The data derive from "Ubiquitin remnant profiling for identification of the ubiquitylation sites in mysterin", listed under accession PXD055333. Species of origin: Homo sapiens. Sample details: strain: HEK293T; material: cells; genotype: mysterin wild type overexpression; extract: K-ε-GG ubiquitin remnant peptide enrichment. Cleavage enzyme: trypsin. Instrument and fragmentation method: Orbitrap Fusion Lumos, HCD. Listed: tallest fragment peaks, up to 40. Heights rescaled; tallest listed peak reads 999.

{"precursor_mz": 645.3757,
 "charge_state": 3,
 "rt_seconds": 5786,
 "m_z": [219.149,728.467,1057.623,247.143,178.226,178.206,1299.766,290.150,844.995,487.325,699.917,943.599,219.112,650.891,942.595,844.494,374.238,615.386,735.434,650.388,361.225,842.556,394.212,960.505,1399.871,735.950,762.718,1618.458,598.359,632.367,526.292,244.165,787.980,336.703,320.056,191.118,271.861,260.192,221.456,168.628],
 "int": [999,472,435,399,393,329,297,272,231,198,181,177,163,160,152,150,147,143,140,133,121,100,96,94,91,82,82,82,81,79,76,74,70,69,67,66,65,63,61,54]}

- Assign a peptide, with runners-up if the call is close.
  FVFAAVK[+114.0429]DTILQLNLK
Reliability: 99%
Could also be: none close

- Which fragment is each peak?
  219.149 → a2
728.467 → y6
1057.623 → y9
247.143 → b2
1299.766 → y10
290.150 → FAA internal
844.995 → y14^2 iso1
487.325 → y4
699.917 → y11^2
943.599 → y8 iso1
219.112 → FA internal
650.891 → y10^2 iso1
942.595 → y8
844.494 → y14^2
374.238 → y3
615.386 → y5
735.434 → y12^2
650.388 → y10^2
394.212 → b3
598.359 → y5-17
244.165 → y4^2
191.118 → FA-28 internal
260.192 → y2

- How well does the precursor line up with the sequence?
  The computed m/z is 645.3752; the error is therefore +0.8 ppm.

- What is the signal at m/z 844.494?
  m/z 844.494: y14^2, the last 14 residues (FAAVKDTILQLNLK), charge 2+.

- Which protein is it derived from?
  Guanine nucleotide-binding protein subunit alpha-11 (GNA11, P29992), residues 339 to 354; it is shared, with other genes numbering 1.